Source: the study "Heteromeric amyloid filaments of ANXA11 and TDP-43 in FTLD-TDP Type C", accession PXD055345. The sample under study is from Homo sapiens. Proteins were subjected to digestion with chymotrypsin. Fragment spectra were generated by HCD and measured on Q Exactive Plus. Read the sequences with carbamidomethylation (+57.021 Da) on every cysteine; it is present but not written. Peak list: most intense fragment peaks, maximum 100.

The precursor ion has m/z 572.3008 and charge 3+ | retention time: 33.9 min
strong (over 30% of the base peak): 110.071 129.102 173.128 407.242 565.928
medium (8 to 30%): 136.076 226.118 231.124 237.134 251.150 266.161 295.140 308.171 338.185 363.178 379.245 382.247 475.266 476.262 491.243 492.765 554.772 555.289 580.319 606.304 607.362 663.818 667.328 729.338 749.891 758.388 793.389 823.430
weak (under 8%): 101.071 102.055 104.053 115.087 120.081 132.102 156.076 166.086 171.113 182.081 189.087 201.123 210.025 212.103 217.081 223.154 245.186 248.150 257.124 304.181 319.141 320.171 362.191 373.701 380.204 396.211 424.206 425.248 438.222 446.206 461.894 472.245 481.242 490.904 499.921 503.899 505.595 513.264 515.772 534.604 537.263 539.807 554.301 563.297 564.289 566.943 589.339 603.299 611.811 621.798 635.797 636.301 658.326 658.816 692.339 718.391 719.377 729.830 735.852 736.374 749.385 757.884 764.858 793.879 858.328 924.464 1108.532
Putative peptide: SIHKNPNTSEPQHLL
Est. probability: 99%
Formula: C74H119N23O24 | Monoisotopic mass: 1713.8798 Da | Bonds covered: 10 of 14 | Protein match: Sodium/potassium-transporting ATPase subunit alpha-1 (ATP1A1, P05023)
Explained peaks:
110.071: immonium H
173.128: a2
379.245: IHK internal
382.247: y3
667.328: b12++
338.185: b3
580.319: b5
476.262: PQHL internal
823.430: y7
554.772: b10++
363.178: PQH internal
758.388: y13++ isotope
201.123: b2
505.595: y13+++
304.181: y5++
757.884: y13++
102.055: immonium E
101.071: immonium Q
658.816: b12-NH3++
658.326: b12-H2O++
245.186: y2
718.391: y6-H2O
1108.532: b10
563.297: b5-NH3
438.222: b8-NH3++
320.171: b3-H2O
719.377: y6-NH3
132.102: y1
481.242: b9-H2O++
380.204: HKN internal
735.852: b13++
396.211: b7++
603.299: b11++